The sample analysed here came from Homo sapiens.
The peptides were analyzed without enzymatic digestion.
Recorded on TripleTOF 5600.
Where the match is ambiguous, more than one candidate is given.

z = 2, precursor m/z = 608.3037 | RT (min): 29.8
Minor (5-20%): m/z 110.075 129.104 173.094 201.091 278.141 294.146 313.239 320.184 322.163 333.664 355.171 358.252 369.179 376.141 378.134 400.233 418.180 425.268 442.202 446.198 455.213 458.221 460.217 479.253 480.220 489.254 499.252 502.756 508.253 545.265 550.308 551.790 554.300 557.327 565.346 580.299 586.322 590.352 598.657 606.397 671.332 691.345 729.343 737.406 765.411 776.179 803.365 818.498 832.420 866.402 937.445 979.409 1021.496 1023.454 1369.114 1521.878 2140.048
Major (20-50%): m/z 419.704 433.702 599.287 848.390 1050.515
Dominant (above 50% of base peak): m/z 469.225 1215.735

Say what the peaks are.
b2 at 201.091 | b4 at 458.221 | b5 at 545.265 | b7 at 729.343 | b8 at 866.402 | b8++ at 433.702 | b9 at 937.445 | b9++ at 469.225 | b10 at 1050.515 | y9-H2O++ at 499.252 | b8-H2O at 848.390 | b9-H2O++ at 460.217 | a2 at 173.094 | precursor-H2O++ at 599.287

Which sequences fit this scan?
AEEKSPSHAIF [very strong]

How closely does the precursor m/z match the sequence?
Calculated m/z: 608.3039; error: -0.3 ppm.